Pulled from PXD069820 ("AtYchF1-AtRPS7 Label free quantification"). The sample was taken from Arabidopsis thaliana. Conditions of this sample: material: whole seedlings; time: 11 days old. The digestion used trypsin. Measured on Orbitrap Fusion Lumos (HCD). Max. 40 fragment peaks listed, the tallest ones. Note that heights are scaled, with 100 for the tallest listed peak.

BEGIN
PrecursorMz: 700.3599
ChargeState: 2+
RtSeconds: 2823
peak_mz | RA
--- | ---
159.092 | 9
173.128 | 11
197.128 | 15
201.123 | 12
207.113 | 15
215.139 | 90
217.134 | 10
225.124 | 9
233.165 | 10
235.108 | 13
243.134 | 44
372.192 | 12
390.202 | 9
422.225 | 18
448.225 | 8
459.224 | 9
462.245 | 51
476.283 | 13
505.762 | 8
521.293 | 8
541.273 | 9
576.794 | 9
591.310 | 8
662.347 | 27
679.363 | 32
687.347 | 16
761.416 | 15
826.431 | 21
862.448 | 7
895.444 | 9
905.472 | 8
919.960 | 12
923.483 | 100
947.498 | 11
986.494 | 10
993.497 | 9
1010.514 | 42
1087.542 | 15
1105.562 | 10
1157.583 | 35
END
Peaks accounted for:
923.483 → y9+
215.139 → a2+
462.245 → y9++
243.134 → b2+
1010.514 → y10+
1157.583 → y11+
679.363 → y7+
826.431 → y8+
422.225 → y4+
207.113 → int FS-CO
235.108 → int FS
372.192 → b3-H2O+
201.123 → int TV
173.128 → int TV-CO
993.497 → y10-NH3+
225.124 → b2-H2O+
459.224 → b4-H2O+
390.202 → b3+
521.293 → y5+
505.762 → y10++
905.472 → y9-H2O+
What it could be:
1. EIFSPFGTVTSSK 99%
Modifications: none
Molecular formula: C64H98N14O21
Calculated mass: 1398.7031 Da
Error: +1.5 ppm
Cleavages seen: 7 of 12
From protein: Polyadenylate-binding protein 2 (PAB2, P42731)
Taxon: Arabidopsis thaliana
Neutral mass: 1398.705 Da